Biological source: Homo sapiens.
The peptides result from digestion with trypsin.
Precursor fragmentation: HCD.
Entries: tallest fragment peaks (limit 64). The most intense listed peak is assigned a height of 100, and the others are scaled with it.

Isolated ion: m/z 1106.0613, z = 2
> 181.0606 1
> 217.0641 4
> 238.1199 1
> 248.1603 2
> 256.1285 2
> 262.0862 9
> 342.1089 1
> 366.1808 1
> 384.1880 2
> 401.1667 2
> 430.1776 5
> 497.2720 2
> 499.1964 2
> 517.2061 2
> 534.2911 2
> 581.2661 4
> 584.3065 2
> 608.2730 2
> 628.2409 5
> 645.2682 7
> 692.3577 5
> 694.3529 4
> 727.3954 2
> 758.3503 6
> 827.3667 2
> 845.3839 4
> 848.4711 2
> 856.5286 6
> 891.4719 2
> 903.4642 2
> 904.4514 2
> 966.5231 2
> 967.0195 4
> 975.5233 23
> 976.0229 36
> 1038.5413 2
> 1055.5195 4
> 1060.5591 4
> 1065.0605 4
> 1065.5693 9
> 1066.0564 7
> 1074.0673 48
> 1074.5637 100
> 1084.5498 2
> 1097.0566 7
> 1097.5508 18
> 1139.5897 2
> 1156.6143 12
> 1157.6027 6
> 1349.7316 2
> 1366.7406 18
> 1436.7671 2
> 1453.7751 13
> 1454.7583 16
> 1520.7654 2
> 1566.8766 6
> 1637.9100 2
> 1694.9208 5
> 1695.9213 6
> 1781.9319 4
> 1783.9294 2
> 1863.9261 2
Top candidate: M(+15.99)NPASGALSPLPRPNGTANTTK, probability 0.99
Mods: oxidation on M1 | Chemical formula: C92H155N29O32S | Theoretical neutral mass: 2210.1114 Da | Error: -1.5 ppm | Explained intensity: 84% | Bond coverage: 12 of 21 | Taxon: Homo sapiens | Observed mass: 2210.108 Da
Ions assigned: 248.1603 y2+, 534.2911 y5+, 692.3577 y7+, 903.4642 y9+, 1156.6143 y11+, 1366.7406 y13+, 1453.7751 y14+, 727.3954 y14++, 1566.8766 y15+, 1637.9100 y16+, 1694.9208 y17+, 1781.9319 y18+, 891.4719 y18++, 975.5233 y20++, 262.0862 b2+, 430.1776 b4+, 517.2061 b5+, 645.2682 b7+, 758.3503 b8+, 845.3839 b9+, 1055.5195 b11+, 1139.5897 y11-NH3+, 1349.7316 y13-NH3+, 1436.7671 y14-NH3+, 966.5231 y20-H2O++, 967.0195 y20-NH3++, 342.1089 b3-NH3+, 366.1808 b4-CH4SO+, 499.1964 b5-H2O+, 581.2661 b7-CH4SO+, 628.2409 b7-NH3+, 827.3667 b9-H2O+, 694.3529 b14-H2O++, 1074.0673 prec-CH4SO++, 1097.0566 prec-H2O++, 1097.5508 prec-NH3++, 238.1199 int PAS-H2O, 256.1285 int PAS, 384.1880 int PASGA, 497.2720 int PASGAL, 976.0229 y20++ M+1, 1074.5637 prec-CH4SO++ M+1, 1695.9213 y17+ M+1